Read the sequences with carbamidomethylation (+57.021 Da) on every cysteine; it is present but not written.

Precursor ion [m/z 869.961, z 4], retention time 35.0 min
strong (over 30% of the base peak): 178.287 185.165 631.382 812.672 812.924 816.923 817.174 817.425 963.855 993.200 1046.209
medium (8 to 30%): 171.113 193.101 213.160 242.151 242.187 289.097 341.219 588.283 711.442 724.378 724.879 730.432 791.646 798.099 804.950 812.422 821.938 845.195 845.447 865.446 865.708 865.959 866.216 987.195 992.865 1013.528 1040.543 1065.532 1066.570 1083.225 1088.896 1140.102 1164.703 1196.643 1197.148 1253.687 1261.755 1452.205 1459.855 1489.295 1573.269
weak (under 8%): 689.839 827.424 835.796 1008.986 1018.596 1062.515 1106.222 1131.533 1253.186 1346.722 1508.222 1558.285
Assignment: VLQCSPTWILFGDEDKQPTPPVEKPVALSPK (prob. 90%)
Mods: only the fixed ones
Formula: C159H250N38O47S
Monoisotopic mass: 3475.8061 Da
Intensity explained: 64%
Bond coverage: 13 of 30
Protein: HTH-type transcriptional regulator DicA (dicA, P06966)
Residues: 58-88
Observed mass: 3475.815 Da
Order not shown by the fragments: P6-W8, G12-Q17, P18-T19, P21-K24, P25-K31
Ion assignments: a_2 = 185.17, b_2 = 213.16, b_3 = 341.22, b_5 = 588.28, y_12^2 = 631.38, y_7 = 711.44, y_14^2 = 730.43, y_22^3 = 798.10, y_29^4 = 816.92, y_29^4 M+1 = 817.17, y_29^4 M+2 = 817.43, y_23^3 = 835.80, y_30^4 = 845.20, y_30^4 M+1 = 845.45, precursor-17^4 = 865.71, precursor-17^4 M+1 = 865.96, precursor-17^4 M+2 = 866.22, y_26^3 = 963.86, y_27^3 = 992.87, y_27^3 M+1 = 993.20, y_28^3 = 1046.21, y_20^2 = 1066.57, y_29^3 = 1088.90, y_21^2 = 1140.10, y_11 = 1164.70, y_22^2 = 1196.64, y_22^2 M+1 = 1197.15, y_23^2 = 1253.19, y_23^2 M+1 = 1253.69, y_12 = 1261.76, y_14 = 1459.86

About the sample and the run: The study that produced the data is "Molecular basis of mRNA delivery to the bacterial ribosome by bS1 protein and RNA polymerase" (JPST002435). The sample comes from Escherichia coli. Sample details: fraction: peptide SEC fraction 6. The digesting enzyme was trypsin. Fragmentation was carried out by HCD, with Orbitrap Fusion Lumos as the instrument.